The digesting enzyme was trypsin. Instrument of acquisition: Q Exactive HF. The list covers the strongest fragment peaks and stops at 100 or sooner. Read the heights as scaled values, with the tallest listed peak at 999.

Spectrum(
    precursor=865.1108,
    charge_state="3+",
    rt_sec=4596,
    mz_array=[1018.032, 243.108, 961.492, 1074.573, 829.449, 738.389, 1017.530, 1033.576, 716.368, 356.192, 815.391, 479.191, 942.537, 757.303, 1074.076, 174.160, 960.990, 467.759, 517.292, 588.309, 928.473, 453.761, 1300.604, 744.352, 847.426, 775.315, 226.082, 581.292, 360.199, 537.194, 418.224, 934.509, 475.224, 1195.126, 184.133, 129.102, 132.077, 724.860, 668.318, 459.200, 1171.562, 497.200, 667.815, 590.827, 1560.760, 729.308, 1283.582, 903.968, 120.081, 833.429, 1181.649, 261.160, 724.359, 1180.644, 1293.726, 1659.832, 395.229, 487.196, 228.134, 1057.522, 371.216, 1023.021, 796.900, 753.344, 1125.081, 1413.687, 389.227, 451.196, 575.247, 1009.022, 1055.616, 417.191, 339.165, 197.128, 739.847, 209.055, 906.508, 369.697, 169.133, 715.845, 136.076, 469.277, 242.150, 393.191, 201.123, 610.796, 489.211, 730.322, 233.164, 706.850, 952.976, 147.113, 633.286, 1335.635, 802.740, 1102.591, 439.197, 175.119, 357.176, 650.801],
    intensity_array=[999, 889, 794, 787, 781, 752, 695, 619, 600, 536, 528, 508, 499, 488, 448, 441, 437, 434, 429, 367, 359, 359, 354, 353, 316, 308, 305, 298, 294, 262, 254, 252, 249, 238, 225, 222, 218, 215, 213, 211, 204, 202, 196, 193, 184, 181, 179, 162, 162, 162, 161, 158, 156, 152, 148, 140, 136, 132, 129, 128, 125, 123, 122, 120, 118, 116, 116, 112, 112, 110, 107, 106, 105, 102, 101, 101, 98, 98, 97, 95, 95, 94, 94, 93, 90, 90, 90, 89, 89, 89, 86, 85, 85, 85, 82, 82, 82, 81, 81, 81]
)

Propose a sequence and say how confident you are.
AAIRDPNPVVFLENEIAYGETFK (confidence 99%)

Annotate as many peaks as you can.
{"738.389": "b7", "1033.576": "b10", "815.391": "y7", "467.759": "b9 2+", "517.292": "b10 2+", "928.473": "y8", "1300.604": "y11", "744.352": "y6", "581.292": "y5", "418.224": "b8 2+", "934.509": "b9", "129.102": "y1-H2O", "1171.562": "y10", "590.827": "b11 2+", "1560.760": "y13", "1283.582": "y11-NH3", "120.081": "F immonium", "833.429": "b15 2+", "1181.649": "b11 iso1", "1180.644": "b11", "1293.726": "b12", "1659.832": "y14", "395.229": "y3", "1057.522": "y9", "1413.687": "y12", "339.165": "internal-LEN-H2O", "906.508": "a9", "369.697": "b7 2+", "136.076": "Y immonium", "147.113": "y1", "357.176": "internal-LEN", "650.801": "y11 2+"}